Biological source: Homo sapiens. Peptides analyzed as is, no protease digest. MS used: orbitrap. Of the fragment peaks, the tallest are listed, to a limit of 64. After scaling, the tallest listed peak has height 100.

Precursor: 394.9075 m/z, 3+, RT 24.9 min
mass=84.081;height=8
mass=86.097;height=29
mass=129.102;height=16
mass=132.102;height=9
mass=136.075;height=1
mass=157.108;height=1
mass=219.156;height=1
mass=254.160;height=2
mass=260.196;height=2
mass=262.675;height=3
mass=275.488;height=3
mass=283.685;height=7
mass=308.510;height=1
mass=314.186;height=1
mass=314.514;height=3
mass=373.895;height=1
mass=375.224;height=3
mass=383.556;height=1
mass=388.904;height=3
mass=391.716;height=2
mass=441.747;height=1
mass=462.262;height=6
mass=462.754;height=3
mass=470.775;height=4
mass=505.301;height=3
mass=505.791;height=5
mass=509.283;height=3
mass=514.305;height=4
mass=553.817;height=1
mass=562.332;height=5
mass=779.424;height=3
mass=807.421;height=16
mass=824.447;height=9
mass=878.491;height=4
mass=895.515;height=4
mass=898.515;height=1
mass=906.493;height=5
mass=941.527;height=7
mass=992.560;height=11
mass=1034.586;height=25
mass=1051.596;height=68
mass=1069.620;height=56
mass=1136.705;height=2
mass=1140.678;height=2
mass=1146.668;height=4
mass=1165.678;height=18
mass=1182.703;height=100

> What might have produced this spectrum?
RPRREEVKL, probability 99%

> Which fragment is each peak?
1182.703 precursor, 86.097 immonium L/I, 1034.586 b8-NH3, 807.421 b6-NH3, 824.447 b6, 132.102 y1, 84.081 immonium K-NH3, 283.685 b4²⁺, 462.262 b7²⁺, 906.493 b7-NH3, 388.904 precursor-H2O³⁺, 260.196 y2, 254.160 b2